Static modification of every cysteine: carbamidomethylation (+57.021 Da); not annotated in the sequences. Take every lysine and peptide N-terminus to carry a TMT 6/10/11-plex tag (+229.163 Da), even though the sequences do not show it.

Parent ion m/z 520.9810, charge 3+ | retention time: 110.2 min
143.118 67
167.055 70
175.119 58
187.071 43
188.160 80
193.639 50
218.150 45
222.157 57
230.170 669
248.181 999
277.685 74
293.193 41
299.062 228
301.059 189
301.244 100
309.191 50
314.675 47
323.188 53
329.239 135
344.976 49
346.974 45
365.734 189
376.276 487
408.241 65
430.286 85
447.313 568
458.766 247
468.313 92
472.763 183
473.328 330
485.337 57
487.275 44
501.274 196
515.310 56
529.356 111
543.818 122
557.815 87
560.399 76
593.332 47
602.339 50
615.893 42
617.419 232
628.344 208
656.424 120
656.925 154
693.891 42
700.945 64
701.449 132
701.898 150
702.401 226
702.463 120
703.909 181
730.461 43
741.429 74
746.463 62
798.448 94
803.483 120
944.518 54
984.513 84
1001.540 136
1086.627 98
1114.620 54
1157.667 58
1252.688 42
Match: RVCLGEGLAK
Probability: 99%
Mods: only the fixed ones
Chemical formula: C62[13C]8H123N17[15N]2O18S
Theoretical neutral mass: 1559.9223 Da
Precursor mass error: -0.7 ppm
Cleavages seen: 9 of 9
Species: Homo sapiens
Order not shown by the fragments: none
Identified fragments: y1 (376.276) | y2 (447.313) | y3 (560.399) | y4 (617.419) | y5 (746.463) | y6 (803.483) | b1++ (193.639) | b2 (485.337) | b3++ (323.188) | b5++ (408.241) | b6 (944.518) | b6++ (472.763) | b7 (1001.540) | b7++ (501.274) | b8 (1114.620) | b8++ (557.815) | b9++ (593.332) | y2-NH3 (430.286) | b2-NH3 (468.313) | b3-NH3 (628.344) | b3-NH3++ (314.675) | b4-NH3 (741.429) | b5-NH3 (798.448) | b7-NH3 (984.513) | a8 (1086.627) | precursor-NH3+++ (515.310) | cleaved tag (230.170)

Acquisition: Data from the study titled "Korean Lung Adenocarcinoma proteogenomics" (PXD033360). Sampled organism(s): Homo sapiens. Recorded for this sample: material: lung tissue; clinical group: never-smoker lung adenocarcinoma without EGFR or ALK alteration; extract: tryptic peptides, high-pH reversed-phase fraction, global proteome; fraction: 10. The proteins had been digested by trypsin. Acquisition details: instrument Q Exactive, fragmentation HCD.